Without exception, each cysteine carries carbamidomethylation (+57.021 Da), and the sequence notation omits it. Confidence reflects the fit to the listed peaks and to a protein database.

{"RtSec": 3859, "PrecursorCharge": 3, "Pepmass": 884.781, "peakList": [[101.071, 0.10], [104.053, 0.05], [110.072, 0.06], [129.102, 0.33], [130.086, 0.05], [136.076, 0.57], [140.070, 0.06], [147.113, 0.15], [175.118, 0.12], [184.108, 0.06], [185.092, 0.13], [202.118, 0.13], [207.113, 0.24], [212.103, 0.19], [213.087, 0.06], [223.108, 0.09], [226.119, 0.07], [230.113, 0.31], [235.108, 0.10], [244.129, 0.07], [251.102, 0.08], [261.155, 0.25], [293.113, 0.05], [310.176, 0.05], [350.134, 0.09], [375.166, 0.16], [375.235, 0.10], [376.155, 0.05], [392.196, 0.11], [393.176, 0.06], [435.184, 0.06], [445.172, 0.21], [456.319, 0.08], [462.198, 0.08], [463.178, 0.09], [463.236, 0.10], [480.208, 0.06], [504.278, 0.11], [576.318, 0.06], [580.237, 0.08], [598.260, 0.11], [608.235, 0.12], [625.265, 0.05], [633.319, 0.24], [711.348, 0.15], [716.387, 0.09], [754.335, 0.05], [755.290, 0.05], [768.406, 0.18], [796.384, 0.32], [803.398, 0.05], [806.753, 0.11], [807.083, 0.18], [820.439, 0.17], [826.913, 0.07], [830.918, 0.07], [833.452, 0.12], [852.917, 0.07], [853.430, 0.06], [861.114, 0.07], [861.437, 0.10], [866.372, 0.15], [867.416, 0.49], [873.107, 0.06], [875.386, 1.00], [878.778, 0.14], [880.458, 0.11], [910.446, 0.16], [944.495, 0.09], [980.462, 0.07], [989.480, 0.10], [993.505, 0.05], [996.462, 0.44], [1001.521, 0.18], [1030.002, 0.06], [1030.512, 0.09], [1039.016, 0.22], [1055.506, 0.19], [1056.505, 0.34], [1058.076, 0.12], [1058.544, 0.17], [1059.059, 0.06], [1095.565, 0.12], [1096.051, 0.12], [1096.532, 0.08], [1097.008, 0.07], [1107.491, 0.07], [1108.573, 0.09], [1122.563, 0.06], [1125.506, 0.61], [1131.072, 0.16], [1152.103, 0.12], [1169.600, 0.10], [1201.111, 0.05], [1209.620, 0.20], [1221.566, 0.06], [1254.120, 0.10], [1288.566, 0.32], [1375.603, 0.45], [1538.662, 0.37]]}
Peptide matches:
1) AYDSTLNKVNDREVVDGTVIAMNK, probability 99%
Mods: none
Formula: C112H186N32O40S
Calculated mass: 2651.3225 Da
Share of listed intensity explained: 35%
Cleavages seen: 16 of 23
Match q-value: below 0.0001
Peak annotations: y1 147.113, y2 261.155, y3 392.196, y4 463.236, y5 576.318, y8 833.452, y13 2+ 716.387, y15 2+ 830.918, y16 2+ 880.458, y17 2+ 944.495, y18 2+ 1001.521, y19 2+ 1058.076, y21 2+ 1152.103, y21 3+ 768.406, y22 2+ 1209.620, y22 3+ 806.753, b2 235.108, b3 350.134, b11 1221.566, b14 2+ 803.398, b16 2+ 910.446, b18 2+ 989.480, b19 2+ 1039.016, b20 2+ 1095.565, b21 2+ 1131.072, y1-H2O 129.102, y1-NH3 130.086, y2-NH3 244.129, y3-NH3 375.166, y10-NH3 1030.512, y22-NH3 2+ 1201.111, b18-H2O 2+ 980.462, b19-H2O 2+ 1030.002, b21-NH3 2+ 1122.563, a2 207.113, prec-H2O 3+ 878.778, imm(M) 104.053, imm(Y) 136.076, y22 3+ iso1 807.083
Further peaks fit a co-eluting peptide: QTYSYEEAYEESLR, charge 2, m/z 884.39; its peaks: y1 175.118, b2 230.113, y3 375.235, b3 393.176, b4 480.208, y4 504.278, y5 633.319, y6 796.384, y7 867.416, y8 996.462, y9 1125.506, y10 1288.566, y11 1375.603, y12 1538.662

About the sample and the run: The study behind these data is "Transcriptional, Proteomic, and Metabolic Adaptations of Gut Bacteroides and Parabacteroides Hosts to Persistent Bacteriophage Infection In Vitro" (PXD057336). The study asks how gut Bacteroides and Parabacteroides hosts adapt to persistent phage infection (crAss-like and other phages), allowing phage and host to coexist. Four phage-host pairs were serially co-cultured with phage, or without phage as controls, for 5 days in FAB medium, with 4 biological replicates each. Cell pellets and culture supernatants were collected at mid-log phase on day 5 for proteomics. The digesting enzyme was trypsin. Fragmentation: HCD; instrument: Orbitrap Exploris 480.